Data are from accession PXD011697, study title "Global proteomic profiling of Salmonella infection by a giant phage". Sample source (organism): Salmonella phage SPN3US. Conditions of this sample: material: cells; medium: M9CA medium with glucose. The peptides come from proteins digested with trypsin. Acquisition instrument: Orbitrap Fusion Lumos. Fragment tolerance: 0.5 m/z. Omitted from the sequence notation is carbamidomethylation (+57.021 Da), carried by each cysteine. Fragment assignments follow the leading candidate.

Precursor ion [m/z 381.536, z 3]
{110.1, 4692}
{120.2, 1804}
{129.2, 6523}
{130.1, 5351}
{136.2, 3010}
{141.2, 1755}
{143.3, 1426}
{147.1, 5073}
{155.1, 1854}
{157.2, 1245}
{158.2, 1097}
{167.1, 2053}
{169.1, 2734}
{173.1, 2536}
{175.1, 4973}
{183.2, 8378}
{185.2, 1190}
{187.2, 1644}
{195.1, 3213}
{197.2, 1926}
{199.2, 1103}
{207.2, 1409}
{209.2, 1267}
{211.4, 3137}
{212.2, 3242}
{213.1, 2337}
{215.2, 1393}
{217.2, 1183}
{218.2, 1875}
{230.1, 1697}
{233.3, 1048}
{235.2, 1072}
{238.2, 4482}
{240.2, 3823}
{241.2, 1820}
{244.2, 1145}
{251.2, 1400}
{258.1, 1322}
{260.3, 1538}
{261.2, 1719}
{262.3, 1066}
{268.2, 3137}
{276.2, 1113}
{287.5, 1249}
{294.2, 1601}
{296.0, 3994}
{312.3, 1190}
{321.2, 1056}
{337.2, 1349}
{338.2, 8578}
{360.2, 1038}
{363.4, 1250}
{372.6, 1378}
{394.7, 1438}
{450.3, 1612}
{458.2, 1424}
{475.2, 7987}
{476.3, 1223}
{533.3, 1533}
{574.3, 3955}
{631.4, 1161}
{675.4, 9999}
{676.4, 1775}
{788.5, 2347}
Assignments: y5 = 675.4, y2 = 338.2, y3 = 475.2, y1 = 175.1, immonium H = 110.1, y3++ = 238.2, y7+++ = 296.0, y4 = 574.3, b2-H2O = 240.2, immonium Y = 136.2, y6 = 788.5, y5 isotope = 676.4, a2 = 230.1, b4-H2O = 450.3, y3-NH3 = 458.2, b3-H2O = 337.2, b2 = 258.1, y3 isotope = 476.3, y2-NH3 = 321.2
Match: QEPITVHYR
Confidence: secure, 99%
Alternatives: -
Monoisotopic mass: 1141.5880 Da
Bonds covered: 7 of 8
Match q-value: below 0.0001
Order not fixed by the main ion series: Q1-E2